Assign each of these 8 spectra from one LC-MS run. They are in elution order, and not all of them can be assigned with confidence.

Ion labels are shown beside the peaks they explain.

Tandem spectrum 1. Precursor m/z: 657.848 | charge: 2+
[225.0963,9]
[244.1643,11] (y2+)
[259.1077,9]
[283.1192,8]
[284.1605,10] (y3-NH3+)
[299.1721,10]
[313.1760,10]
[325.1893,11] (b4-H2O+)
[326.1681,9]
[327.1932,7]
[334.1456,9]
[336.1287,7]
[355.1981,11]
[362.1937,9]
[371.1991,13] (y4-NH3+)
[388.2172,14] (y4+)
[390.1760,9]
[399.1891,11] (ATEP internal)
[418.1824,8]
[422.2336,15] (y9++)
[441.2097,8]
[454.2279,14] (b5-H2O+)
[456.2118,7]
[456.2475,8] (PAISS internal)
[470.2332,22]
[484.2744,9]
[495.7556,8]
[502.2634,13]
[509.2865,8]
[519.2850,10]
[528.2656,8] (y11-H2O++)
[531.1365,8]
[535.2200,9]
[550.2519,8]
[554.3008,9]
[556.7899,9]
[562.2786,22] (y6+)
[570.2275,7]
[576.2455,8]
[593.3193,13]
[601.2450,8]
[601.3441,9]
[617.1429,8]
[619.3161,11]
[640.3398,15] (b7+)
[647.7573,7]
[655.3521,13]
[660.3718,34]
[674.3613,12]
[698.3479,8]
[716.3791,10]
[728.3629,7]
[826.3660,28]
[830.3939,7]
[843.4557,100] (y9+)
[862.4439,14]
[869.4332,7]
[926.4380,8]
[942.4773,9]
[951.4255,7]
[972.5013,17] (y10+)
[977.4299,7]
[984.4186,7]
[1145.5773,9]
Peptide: AVATEPAISSSGPK
Match confidence: 90%
Calculated mass: 1313.6827 Da | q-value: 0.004 | Measured neutral mass: 1313.681 Da | Specificity: one end was not made by the enzyme

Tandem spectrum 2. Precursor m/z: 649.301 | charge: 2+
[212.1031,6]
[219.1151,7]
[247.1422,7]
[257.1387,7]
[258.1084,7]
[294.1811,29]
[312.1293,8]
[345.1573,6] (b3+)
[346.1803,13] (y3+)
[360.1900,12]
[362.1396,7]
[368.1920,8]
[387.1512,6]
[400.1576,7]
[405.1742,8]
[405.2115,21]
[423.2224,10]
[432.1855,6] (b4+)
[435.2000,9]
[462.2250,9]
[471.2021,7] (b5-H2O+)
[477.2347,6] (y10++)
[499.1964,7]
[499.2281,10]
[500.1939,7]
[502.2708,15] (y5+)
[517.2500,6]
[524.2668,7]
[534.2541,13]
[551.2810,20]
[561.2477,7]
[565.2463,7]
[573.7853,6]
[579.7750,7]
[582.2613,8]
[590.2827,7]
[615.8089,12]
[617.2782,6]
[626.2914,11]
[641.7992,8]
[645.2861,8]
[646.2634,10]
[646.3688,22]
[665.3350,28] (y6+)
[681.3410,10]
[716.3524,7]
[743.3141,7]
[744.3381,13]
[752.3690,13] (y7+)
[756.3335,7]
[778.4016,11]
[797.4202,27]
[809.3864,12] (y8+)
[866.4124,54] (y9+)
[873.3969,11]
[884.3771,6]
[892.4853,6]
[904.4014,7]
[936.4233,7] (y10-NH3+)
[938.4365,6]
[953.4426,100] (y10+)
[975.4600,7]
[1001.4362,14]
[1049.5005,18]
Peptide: TGWSGGSYGVGNR
Match confidence: 99%
Calculated mass: 1296.5847 Da | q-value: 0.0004 | Measured neutral mass: 1296.587 Da | Specificity: one end was not made by the enzyme

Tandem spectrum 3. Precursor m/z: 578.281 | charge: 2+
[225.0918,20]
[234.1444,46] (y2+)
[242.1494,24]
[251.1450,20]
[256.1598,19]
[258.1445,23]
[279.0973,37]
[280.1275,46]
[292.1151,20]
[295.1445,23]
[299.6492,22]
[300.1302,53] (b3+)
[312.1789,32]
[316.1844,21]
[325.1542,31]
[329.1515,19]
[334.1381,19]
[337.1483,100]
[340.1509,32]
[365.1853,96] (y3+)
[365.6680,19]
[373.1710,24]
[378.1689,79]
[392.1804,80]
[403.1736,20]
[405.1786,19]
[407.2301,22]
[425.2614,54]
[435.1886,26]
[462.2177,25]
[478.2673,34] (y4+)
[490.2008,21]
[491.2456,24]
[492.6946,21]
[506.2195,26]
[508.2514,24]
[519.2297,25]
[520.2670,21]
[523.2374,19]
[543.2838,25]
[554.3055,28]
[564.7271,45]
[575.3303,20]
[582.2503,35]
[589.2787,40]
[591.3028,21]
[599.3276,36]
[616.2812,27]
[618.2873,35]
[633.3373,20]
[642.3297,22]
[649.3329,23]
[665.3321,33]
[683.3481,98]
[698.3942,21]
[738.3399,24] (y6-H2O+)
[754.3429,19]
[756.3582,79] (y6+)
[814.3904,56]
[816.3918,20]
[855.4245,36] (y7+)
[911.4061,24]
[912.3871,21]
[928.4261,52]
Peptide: GNQVDYLMSK at M+1
Match confidence: 99%
Calculated mass: 1153.5438 Da | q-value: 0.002 | Measured neutral mass: 1154.547 Da (M+1 peak)

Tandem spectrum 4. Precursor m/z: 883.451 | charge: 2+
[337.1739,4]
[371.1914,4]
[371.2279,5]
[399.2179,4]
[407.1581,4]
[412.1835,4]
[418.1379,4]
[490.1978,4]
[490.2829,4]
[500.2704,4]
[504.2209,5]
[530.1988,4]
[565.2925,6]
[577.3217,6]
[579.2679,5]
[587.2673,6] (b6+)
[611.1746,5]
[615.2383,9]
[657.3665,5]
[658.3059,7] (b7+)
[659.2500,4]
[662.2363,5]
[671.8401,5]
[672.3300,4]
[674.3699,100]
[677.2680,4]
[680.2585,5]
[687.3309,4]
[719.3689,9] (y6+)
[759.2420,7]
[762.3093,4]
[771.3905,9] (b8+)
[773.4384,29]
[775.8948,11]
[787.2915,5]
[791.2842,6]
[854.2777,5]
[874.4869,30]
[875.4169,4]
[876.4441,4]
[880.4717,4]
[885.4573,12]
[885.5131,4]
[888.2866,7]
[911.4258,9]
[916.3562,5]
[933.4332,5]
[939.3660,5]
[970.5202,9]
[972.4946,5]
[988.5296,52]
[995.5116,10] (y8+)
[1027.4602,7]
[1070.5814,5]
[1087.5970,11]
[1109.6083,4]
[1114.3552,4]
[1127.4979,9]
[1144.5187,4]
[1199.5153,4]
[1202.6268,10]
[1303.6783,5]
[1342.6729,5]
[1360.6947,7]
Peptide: ASLGEEALIYSLNETR
Match confidence: 45%
Measured neutral mass: 1764.887 Da

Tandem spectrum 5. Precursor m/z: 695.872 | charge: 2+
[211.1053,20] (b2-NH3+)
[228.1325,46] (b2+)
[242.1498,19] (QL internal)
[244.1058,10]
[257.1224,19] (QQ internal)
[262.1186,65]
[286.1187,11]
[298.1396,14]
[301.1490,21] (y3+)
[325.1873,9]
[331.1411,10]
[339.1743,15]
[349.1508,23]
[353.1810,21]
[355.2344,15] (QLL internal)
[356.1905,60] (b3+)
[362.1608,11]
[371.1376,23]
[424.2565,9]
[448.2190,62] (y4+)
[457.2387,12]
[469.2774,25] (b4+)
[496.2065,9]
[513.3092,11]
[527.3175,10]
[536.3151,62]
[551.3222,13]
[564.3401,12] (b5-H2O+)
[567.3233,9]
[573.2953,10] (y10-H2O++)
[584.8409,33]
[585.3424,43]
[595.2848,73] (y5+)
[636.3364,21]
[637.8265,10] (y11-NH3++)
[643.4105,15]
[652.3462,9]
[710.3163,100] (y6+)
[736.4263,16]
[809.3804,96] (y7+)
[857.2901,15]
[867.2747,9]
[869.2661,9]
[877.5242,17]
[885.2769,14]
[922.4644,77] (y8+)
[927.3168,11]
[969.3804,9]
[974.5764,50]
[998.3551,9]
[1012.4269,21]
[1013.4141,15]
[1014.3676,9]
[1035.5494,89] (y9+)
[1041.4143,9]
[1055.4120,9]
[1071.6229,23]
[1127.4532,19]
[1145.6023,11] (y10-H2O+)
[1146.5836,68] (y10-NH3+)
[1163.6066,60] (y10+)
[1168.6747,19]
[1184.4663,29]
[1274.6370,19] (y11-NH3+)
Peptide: VQQLLVDFFN(-17.03)GK
Match confidence: 70%
Measured neutral mass: 1389.729 Da

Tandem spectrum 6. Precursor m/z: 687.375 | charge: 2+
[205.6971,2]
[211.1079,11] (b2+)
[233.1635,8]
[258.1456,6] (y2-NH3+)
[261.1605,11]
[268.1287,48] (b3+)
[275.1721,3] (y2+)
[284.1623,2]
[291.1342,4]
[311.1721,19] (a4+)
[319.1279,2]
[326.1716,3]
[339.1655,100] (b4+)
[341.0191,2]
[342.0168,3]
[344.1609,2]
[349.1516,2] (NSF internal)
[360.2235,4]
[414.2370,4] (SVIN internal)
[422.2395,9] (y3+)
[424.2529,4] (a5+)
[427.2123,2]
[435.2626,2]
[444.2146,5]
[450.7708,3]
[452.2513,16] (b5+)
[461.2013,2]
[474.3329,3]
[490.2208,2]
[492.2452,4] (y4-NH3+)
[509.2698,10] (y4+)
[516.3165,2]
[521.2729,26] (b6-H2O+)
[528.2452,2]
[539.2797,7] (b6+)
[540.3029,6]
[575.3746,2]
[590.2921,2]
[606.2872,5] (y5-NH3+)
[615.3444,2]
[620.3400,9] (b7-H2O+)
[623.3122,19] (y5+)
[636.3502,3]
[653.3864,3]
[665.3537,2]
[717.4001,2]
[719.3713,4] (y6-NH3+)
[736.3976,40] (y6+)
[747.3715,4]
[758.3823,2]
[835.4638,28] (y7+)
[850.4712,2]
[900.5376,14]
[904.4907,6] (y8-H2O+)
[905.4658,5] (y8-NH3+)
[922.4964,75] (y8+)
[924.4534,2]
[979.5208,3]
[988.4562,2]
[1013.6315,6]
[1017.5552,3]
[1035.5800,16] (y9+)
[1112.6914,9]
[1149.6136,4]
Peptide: IN(-17.03)GALSVINSFQK
Match confidence: 75%
Measured neutral mass: 1372.735 Da

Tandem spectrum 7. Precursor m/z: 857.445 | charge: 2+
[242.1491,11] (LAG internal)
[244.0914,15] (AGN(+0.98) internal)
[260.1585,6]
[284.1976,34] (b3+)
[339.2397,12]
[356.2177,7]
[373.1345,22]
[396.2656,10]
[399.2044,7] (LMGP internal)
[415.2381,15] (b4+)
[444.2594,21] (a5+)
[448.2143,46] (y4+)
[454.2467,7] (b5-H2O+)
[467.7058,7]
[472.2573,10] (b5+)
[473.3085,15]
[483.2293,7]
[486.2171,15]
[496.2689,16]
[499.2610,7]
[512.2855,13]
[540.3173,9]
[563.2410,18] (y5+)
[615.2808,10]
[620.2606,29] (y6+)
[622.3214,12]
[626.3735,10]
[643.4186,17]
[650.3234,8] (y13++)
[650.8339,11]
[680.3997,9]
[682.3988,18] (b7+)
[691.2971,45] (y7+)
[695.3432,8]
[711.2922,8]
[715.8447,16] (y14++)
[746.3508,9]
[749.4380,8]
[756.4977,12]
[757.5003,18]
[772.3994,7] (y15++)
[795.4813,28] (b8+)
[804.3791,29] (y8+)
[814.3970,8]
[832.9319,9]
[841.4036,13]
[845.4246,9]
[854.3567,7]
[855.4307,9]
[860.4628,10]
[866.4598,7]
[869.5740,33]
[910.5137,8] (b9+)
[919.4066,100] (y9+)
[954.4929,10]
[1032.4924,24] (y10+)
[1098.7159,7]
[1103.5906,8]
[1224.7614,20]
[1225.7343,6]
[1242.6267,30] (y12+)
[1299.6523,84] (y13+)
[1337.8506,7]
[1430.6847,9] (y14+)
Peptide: LGLMGPLIDLAGN(+0.98)GTDR
Match confidence: 99%
Calculated mass: 1712.8767 Da | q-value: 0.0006 | Measured neutral mass: 1712.875 Da

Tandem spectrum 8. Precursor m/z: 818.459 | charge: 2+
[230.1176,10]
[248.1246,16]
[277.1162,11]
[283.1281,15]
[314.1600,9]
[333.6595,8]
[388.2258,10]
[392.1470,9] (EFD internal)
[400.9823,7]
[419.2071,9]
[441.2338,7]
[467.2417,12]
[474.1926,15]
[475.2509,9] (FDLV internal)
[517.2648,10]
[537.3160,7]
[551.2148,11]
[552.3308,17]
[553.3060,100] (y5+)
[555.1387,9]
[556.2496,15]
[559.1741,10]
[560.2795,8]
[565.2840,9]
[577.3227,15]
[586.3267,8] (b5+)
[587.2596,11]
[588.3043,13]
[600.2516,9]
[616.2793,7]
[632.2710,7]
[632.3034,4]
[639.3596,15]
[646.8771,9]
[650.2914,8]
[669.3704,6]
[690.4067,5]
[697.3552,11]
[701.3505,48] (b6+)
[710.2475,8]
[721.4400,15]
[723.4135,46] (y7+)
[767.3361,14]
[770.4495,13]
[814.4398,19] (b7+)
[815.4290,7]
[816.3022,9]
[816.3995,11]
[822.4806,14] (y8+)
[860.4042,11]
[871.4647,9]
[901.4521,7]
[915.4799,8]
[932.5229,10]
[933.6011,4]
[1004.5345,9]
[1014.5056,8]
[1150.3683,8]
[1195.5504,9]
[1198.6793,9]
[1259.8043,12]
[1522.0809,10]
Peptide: (+26.02)-LLGEFDLVGIPPSPR
Match confidence: 40%
Measured neutral mass: 1634.903 Da

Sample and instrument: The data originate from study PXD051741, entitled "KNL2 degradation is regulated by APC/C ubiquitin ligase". The biological material was derived from Arabidopsis thaliana. Recorded for this sample: extract: IgG bead affinity purification, in-gel tryptic digest. Digest: trypsin. Mass spectrometer used: maXis.